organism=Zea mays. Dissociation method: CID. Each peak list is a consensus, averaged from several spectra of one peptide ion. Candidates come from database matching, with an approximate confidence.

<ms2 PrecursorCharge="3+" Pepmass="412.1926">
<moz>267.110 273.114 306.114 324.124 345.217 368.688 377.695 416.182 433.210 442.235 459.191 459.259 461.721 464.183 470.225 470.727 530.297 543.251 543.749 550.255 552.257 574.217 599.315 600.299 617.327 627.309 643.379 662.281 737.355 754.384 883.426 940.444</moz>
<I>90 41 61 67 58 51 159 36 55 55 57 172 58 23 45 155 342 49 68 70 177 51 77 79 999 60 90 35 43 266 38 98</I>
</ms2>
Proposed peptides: {"MYGEHSANLGR": "99%"}
Modifications: none; Chemical formula: C51H79N17O17S
Fragment ions: 267.110 a2+; 273.114 internal SAN; 306.114 internal GEH-H2O; 324.124 internal GEH; 345.217 y3+; 368.688 y7-H2O++; 377.695 y7++; 433.210 y8-H2O++; 442.235 y4-NH3+; 459.259 y4+; 461.721 y9-H2O++; 470.727 y9++; 530.297 y5+; 543.251 y10-H2O++; 543.749 y10-NH3++; 552.257 y10++; 599.315 y6-H2O+; 600.299 y6-NH3+; 617.327 y6+; 737.355 y7-NH3+; 754.384 y7+; 883.426 y8+; 940.444 y9+